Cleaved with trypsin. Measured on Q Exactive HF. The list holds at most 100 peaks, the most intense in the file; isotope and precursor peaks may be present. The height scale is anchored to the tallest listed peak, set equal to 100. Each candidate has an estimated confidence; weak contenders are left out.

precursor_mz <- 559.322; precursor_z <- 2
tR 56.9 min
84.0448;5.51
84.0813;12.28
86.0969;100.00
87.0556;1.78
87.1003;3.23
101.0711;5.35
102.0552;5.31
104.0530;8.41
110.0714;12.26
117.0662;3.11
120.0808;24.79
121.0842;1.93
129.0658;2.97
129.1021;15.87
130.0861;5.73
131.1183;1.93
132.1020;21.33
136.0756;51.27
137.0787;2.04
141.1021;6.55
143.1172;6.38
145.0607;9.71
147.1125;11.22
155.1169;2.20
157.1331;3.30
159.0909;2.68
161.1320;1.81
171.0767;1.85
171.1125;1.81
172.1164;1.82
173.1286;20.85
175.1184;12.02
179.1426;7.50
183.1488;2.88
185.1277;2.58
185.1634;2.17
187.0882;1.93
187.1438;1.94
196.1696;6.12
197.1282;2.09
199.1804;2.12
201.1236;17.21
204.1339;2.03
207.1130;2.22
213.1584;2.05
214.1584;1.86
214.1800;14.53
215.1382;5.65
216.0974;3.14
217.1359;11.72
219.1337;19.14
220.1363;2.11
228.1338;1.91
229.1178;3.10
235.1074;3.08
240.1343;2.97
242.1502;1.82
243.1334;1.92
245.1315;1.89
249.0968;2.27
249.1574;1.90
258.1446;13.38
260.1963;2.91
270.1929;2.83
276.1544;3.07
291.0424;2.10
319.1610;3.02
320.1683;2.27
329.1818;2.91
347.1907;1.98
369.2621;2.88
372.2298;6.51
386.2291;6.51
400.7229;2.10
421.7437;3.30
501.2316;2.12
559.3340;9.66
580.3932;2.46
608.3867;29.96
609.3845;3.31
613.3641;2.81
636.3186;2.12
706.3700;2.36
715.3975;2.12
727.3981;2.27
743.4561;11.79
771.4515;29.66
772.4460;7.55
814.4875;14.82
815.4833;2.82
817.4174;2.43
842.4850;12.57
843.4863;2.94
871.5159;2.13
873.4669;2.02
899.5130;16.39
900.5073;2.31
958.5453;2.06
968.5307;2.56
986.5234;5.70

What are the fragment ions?
  132.10 y1 +L
  219.13 y2 +S
  276.15 y3 +G
  347.19 y4 +A
  270.19 b2 +LR
  369.26 b3 +V
  608.39 b6 +PAA
  771.45 b7 +Y
  386.23 b7(2+)
  842.49 b8 +A
  421.74 b8(2+)
  899.51 b9 +G
  986.52 b10 +S
  201.12 y2-18
  258.14 y3-18
  329.18 y4-18
  968.53 b10-18
  580.39 a6
  743.46 a7
  814.49 a8
  871.52 a9
  958.55 a10
  101.07 internal AG-28
  117.07 internal GS-28
  129.07 internal AG
  145.06 internal GS
  197.13 internal VP
  207.11 internal AY-28
  216.10 internal AGS
  235.11 internal AY
  240.13 internal PAA
  86.10 immonium L/I
  136.08 immonium Y
  87.10 immonium L/I M+1
  137.08 immonium Y M+1
  220.14 y2 M+1
  609.38 b6 M+1
  843.49 b8 M+1

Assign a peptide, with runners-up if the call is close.
LRVPAAYAGSL (high, 99%)

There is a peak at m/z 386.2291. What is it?
That's b7(2+) at m/z 386.2291, in other words the first 7 residues (LRVPAAY), charge 2+.

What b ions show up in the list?
b2, b3, b6, b7, b8, b9 and b10.

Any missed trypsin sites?
Cleavage did not occur after R2; the total is 1.